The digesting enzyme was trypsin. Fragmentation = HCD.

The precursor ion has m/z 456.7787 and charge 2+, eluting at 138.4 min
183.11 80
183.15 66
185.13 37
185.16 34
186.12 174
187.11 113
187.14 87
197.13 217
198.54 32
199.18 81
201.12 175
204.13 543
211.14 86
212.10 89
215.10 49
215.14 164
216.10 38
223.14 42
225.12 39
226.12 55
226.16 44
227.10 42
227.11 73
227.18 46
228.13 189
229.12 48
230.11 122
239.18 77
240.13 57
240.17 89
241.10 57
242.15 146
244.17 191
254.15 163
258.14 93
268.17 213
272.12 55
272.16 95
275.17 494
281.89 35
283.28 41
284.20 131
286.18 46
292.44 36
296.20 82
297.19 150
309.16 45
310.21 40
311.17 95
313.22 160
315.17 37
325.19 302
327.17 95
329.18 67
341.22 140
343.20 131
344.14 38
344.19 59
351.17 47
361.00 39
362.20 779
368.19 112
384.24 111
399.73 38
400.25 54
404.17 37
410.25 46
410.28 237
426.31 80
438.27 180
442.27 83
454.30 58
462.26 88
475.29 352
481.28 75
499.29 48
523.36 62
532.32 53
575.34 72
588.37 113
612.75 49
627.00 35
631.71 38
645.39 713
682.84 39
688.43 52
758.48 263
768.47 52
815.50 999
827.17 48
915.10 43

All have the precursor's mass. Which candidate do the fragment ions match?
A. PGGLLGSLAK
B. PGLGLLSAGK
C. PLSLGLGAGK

Pick B, PGLGLLSAGK. Matches among the b and y ions: 7 for A, 11 for B and 5 for C.

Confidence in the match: 99%
Peak identities: 815.50 y9 | 362.20 y4 | 645.39 y7 | 204.13 y2 | 275.17 y3 | 475.29 y5 | 325.19 b4 | 758.48 y8 | 410.28 a5 | 268.17 b3 | 228.13 int(GLG) | 438.27 b5 | 201.12 int(LS) | 186.12 y2-H2O | 254.15 int(LSA-H2O) | 297.19 a4 | 341.22 int(GLGL) | 284.20 int(LGL) | 187.11 y2-NH3 | 588.37 y6 | 272.16 int(LSA) | 258.14 y3-NH3 | 240.17 a3 | 199.18 int(LL-CO) | 183.11 int(LS-H2O) | 329.18 int(LSAG) | 344.19 y4-H2O | 286.18 y6-NH3 2+ | 227.18 int(LL) | 216.10 int(SAG)